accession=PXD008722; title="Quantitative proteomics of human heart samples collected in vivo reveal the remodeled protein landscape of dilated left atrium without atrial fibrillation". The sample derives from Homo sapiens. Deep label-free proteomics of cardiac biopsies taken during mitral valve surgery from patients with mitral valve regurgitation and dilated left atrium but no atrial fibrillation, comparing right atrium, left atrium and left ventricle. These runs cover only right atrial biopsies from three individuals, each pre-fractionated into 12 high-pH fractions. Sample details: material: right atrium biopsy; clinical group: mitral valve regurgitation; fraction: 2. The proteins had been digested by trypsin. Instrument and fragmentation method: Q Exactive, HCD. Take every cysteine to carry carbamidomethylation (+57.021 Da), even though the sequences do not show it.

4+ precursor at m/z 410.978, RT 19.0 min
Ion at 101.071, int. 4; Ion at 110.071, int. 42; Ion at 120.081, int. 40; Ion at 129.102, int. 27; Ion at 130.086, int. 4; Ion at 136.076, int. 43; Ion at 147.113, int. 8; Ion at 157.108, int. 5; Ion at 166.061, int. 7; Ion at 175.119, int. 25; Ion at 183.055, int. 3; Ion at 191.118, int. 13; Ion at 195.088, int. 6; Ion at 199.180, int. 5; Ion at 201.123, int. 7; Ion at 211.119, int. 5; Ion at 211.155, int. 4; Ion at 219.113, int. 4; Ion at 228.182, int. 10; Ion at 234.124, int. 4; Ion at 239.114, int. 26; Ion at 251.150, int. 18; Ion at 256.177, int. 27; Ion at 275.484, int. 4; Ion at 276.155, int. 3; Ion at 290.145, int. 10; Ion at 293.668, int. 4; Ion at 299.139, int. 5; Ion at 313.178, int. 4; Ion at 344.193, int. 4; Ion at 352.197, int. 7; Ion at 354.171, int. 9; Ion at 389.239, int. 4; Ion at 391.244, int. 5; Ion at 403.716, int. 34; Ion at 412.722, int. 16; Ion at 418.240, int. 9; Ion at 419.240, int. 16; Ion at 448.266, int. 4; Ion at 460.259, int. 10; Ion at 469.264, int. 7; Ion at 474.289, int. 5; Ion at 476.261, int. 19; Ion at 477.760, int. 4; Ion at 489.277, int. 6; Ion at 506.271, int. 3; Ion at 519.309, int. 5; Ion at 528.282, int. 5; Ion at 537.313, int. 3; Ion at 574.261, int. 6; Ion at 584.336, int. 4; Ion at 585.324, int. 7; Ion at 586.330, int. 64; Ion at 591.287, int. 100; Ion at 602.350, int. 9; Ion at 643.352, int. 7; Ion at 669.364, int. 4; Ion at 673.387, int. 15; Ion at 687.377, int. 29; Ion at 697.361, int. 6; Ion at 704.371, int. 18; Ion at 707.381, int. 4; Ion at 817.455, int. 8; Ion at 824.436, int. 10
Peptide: RVYGDIIHTPAKDR
Certainty: very high
Elemental formula: C72H117N23O21 | Monoisotopic mass: 1639.8794 Da | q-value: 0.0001 | Protein match: Succinate-semialdehyde dehydrogenase, mitochondrial (ALDH5A1, P51649) | Neutral mass: 1639.883 Da | Order not shown by the fragments: R1-V2
Peak annotations: 110.071 H immonium | 120.081 b2-NH3++ | 136.076 Y immonium | 157.108 y1-H2O+ | 175.119 y1+ | 211.119 internal-HT-CO | 228.182 a2+ | 239.114 internal-HT | 251.150 internal-IH | 256.177 b2+ | 275.484 y7+++ | 290.145 y2+ | 293.668 y5++ | 313.178 y8+++ | 344.193 y6++ | 352.197 internal-IHT | 391.244 a3+ | 403.716 y7-H2O++ | 412.722 y7++ | 418.240 y3+ | 419.240 b3+ | 448.266 a4+ | 460.259 y8-H2O++ | 469.264 y8++ | 476.261 b4+ | 477.760 b8++ | 489.277 y4+ | 528.282 b9++ | 574.261 b5-NH3+ | 586.330 y5+ | 591.287 b5+ | 669.364 y6-H2O+ | 687.377 y6+ | 704.371 b6+ | 817.455 b7+ | 824.436 y7+